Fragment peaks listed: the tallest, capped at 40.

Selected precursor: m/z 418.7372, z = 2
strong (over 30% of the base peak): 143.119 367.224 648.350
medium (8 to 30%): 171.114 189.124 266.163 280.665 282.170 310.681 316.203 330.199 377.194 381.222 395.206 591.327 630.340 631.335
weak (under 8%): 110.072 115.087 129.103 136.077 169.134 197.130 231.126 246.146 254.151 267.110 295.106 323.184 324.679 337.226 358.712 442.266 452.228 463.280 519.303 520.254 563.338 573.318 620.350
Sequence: KHEPVGIG - 98%
Modified residues: none; Molecular formula: C37H61N11O11; Monoisotopic mass: 835.4552 Da; Precursor error: +5.5 ppm; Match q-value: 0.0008; Protein match: Glutamate synthase (NADPH/NADH) small chain (SAMN02745219_02206, A0A1M6I5E3); Protein positions: 111-118; Termini: one end was not made by the enzyme; Order not shown by the fragments: K1-H2, P4-V5
Interpreted peaks: 189.124 (y2), 246.146 (y3), 442.266 (y5), 266.163 (b2), 395.206 (b3), 591.327 (b5), 648.350 (b6), 324.679 (b6(2+)), 381.222 (b7(2+)), 171.114 (y2-H2O), 377.194 (b3-H2O), 573.318 (b5-H2O), 630.340 (b6-H2O), 620.350 (a6), 169.134 (int PV-CO), 197.130 (int PV), 254.151 (int PVG), 267.110 (int HE), 110.072 (imm H)

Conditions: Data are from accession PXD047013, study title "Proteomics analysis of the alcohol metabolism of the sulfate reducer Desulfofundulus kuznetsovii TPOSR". The sample originates from Desulfofundulus sp. TPOSR. Experimental condition: strain: TPOSR (DSM 110707); genome: GCF_011393055.1; material: cells; treatment: methanol (20 mM) as electron donor; time: mid-exponential phase. Digestion: trypsin. Data were collected with HCD fragmentation on Orbitrap Exploris 480.